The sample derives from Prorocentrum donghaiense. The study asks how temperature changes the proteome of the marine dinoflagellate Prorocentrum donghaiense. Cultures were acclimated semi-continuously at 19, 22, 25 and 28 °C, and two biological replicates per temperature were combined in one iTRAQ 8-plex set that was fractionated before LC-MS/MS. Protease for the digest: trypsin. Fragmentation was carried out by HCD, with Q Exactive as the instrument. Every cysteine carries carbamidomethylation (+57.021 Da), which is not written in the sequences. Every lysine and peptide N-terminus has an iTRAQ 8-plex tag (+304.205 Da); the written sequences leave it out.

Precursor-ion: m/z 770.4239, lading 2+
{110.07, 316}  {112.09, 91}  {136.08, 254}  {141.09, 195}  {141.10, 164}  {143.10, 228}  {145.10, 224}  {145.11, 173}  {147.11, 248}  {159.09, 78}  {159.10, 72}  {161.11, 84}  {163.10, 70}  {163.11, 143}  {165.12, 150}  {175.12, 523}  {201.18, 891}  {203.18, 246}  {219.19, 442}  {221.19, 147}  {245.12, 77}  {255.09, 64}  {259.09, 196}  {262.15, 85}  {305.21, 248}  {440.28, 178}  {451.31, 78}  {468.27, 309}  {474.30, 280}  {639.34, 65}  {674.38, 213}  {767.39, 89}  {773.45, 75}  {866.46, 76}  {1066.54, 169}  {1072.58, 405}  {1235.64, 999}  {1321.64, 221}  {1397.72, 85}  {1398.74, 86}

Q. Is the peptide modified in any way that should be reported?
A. No modifications to list.

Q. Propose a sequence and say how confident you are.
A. YGNQVAELVSR 99%

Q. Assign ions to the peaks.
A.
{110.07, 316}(unknown)  {112.09, 91}(immonium R-NH3)  {136.08, 254}(immonium Y)  {141.09, 195}(unknown)  {141.10, 164}(unknown)  {143.10, 228}(unknown)  {145.10, 224}(unknown)  {145.11, 173}(unknown)  {147.11, 248}(unknown)  {159.09, 78}(unknown)  {159.10, 72}(unknown)  {161.11, 84}(unknown)  {163.10, 70}(unknown)  {163.11, 143}(unknown)  {165.12, 150}(unknown)  {175.12, 523}(y1)  {201.18, 891}(unknown)  {203.18, 246}(unknown)  {219.19, 442}(unknown)  {221.19, 147}(unknown)  {245.12, 77}(y2-NH3)  {255.09, 64}(unknown)  {259.09, 196}(unknown)  {262.15, 85}(y2)  {305.21, 248}(cleaved tag)  {440.28, 178}(a1)  {451.31, 78}(unknown)  {468.27, 309}(b1)  {474.30, 280}(y4)  {639.34, 65}(b3)  {674.38, 213}(y6)  {767.39, 89}(b4)  {773.45, 75}(y7)  {866.46, 76}(b5)  {1066.54, 169}(b7)  {1072.58, 405}(y10)  {1235.64, 999}(unknown)  {1321.64, 221}(unknown)  {1397.72, 85}(unknown)  {1398.74, 86}(unknown)